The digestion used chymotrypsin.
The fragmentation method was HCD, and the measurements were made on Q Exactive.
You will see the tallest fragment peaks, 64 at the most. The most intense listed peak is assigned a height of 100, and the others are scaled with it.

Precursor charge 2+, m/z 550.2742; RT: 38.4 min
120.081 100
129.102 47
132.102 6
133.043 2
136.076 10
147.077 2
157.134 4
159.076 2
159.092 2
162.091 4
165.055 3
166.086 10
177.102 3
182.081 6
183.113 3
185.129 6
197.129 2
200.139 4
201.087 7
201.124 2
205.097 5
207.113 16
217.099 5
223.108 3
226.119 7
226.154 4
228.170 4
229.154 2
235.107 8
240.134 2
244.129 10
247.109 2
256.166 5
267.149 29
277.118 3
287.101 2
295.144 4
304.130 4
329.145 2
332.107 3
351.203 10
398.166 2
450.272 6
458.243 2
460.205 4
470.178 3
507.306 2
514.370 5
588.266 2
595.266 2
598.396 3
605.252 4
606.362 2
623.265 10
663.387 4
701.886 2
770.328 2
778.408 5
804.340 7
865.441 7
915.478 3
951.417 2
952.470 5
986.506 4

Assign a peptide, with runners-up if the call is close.
FSSN(+0.98)GGVVKGF
Posterior probability: 0.99

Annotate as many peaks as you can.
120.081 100 Imm-F
129.102 47 none
132.102 6 none
133.043 2 none
136.076 10 none
147.077 2 none
157.134 4 none
159.076 2 none
159.092 2 none
162.091 4 none
165.055 3 none
166.086 10 y1+
177.102 3 none
182.081 6 none
183.113 3 none
185.129 6 none
197.129 2 none
200.139 4 none
201.087 7 none
201.124 2 none
205.097 5 y2-H2O+
207.113 16 a2+
217.099 5 b2-H2O+
223.108 3 y2+
226.119 7 none
226.154 4 none
228.170 4 int(VK)
229.154 2 none
235.107 8 b2+
240.134 2 none
244.129 10 none
247.109 2 none
256.166 5 int(GVV)
267.149 29 none
277.118 3 none
287.101 2 none
295.144 4 none
304.130 4 b3-H2O+
329.145 2 int(N(+0.98)GGV)
332.107 3 none
351.203 10 y3+
398.166 2 none
450.272 6 y4+
458.243 2 none
460.205 4 none
470.178 3 none
507.306 2 none
514.370 5 none
588.266 2 none
595.266 2 none
598.396 3 none
605.252 4 none
606.362 2 y6+
623.265 10 none
663.387 4 y7+
701.886 2 none
770.328 2 none
778.408 5 y8+
804.340 7 none
865.441 7 y9+
915.478 3 none
951.417 2 none
952.470 5 y10+
986.506 4 none

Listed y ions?
y1, y2, y3, y4, y6, y7, y8, y9 and y10.

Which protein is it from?
Polypyrimidine tract-binding protein 1 (PTBP1, P26599), residues 500 to 510.